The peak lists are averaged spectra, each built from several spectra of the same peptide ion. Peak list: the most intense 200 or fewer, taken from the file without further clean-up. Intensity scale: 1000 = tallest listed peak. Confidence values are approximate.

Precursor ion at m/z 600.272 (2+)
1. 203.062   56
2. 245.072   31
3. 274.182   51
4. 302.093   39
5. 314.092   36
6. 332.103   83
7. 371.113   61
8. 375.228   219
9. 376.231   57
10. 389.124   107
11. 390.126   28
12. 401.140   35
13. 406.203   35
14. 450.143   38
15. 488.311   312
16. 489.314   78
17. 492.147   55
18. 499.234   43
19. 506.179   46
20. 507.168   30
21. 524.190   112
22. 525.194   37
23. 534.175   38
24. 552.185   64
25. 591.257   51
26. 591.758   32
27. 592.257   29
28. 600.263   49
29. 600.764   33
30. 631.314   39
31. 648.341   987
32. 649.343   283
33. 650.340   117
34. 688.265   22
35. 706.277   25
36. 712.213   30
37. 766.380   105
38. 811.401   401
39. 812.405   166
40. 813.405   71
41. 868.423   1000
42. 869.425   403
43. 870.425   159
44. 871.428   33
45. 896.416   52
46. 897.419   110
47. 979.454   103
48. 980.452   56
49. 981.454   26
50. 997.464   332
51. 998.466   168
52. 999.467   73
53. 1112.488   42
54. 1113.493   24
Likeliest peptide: SDEGYC(cam)LTVR
Est. probability: 0.99
Mods: carbamidomethylation on C6; Matched intensity: 92%; Backbone bonds with an ion: 8 of 9; Stretches of unproven order: V9-R10
Annotated peaks: 868.423: y7, 648.341: y5, 869.425: y7 M+1, 811.401: y6, 997.464: y8, 488.311: y4, 649.343: y5 M+1, 375.228: y3, 998.466: y8 M+1, 812.405: y6 M+1, 870.425: y7 M+2, 650.340: y5 M+2, 524.190: a5, 389.124: b4, 979.454: y8-18, 332.103: b3, 489.314: y4 M+1, 999.467: y8 M+2, 813.405: y6 M+2, 552.185: b5, 371.113: b4-18, 376.231: y3 M+1, 980.452: y8-18 M+1, 203.062: b2, 591.257: p-18^2+, 274.182: y2, 600.263: p^2+, 499.234: y8^2+, 1112.488: y9, 302.093: int. DEG, 631.314: y5-17, 534.175: b5-18, 525.194: a5 M+1, 314.092: b3-18, 406.203: y6^2+, 871.428: y7 M+3, 600.764: p^2+ M+1, 591.758: p-18^2+ M+1, 245.072: int. DE, 712.213: b6, 592.257: p-18^2+ M+2, 390.126: b4 M+1, 981.454: y8-18 M+2, 1113.493: y9 M+1

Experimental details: The sample originates from Zea mays. Frag. method: CID.